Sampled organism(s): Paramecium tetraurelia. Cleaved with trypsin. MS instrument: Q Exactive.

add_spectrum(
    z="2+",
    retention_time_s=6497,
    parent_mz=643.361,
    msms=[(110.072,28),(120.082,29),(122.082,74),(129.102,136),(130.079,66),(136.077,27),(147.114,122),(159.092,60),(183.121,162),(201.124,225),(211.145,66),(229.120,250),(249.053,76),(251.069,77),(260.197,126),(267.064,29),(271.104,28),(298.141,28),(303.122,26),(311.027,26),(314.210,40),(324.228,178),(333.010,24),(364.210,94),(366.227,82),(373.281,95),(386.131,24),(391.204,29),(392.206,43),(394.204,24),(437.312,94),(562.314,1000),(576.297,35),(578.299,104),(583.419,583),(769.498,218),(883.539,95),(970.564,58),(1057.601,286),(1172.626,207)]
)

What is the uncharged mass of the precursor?
It comes to 1284.707 Da, via (m/z − 1.00728) × 2.

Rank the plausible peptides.
IDSSNWPLLLK
Match probability: 99%

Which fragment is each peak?
ion	m/z
y1-H2O	129.102
y1	147.114
imm W	159.092
a2	201.124
PL internal	211.145
b2	229.120
y2	260.197
b3-H2O	298.141
PLL internal	324.228
y3	373.281
PLLL internal	437.312
y10-NH3^2	578.299
y5	583.419
y6	769.498
y7	883.539
y8	970.564
y9	1057.601
y10	1172.626

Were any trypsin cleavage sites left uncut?
No.

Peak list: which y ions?
y1, y2, y3, y5, y6, y7, y8, y9 and y10.

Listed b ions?
b2.

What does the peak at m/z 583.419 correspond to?
What appears at m/z 583.419 is y5, namely the last 5 residues (PLLLK), charge 1+.